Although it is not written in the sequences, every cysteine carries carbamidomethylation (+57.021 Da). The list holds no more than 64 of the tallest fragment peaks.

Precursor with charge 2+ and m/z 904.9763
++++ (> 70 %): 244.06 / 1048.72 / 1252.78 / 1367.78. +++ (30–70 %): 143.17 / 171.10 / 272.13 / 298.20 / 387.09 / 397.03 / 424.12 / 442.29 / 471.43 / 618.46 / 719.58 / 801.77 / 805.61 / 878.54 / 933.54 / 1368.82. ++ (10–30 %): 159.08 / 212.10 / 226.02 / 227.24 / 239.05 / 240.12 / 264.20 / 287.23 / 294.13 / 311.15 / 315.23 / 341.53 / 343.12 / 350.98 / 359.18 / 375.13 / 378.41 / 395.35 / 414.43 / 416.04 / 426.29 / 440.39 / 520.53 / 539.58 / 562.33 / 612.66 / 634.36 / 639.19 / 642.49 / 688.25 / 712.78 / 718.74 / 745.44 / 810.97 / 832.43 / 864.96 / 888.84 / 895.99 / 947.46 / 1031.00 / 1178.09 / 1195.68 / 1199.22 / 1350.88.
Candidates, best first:
- VATGIDGFDTITFGGLPK | secure
PTMs: none | Molecular formula: C83H129N19O26 | Calculated monoisotopic mass: 1807.9356 Da | Intensity explained: 47% | Measured neutral mass: 1807.938 Da
Ions assigned: 244.06 y2 or a3 | 1367.78 y13 | 1252.78 y12 | 1048.72 y10 | 719.58 y7 | 272.13 b3 | 171.10 b2 | 933.54 y9 | 143.17 a2 | 471.43 y5 | 1368.82 y13 isotope | 442.29 b5 | 618.46 y6 | 414.43 y4 | 832.43 y8 | 311.15 b4-H2O | 1195.68 y11 | 895.99 parent-H2O++

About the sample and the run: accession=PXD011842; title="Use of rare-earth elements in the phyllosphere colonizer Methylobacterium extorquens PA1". Organism: Methylorubrum extorquens PA1. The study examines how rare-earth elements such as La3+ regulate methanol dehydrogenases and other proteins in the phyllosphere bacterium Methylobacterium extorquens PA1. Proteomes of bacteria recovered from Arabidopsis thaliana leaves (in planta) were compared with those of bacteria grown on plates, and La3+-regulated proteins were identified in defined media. Recorded for this sample: strain: PA1; material: bacterial cells. Enzymatic digestion was performed using trypsin. Instrument: Orbitrap Fusion; fragmentation: HCD. Expect fragment mass errors of up to 0.5 m/z.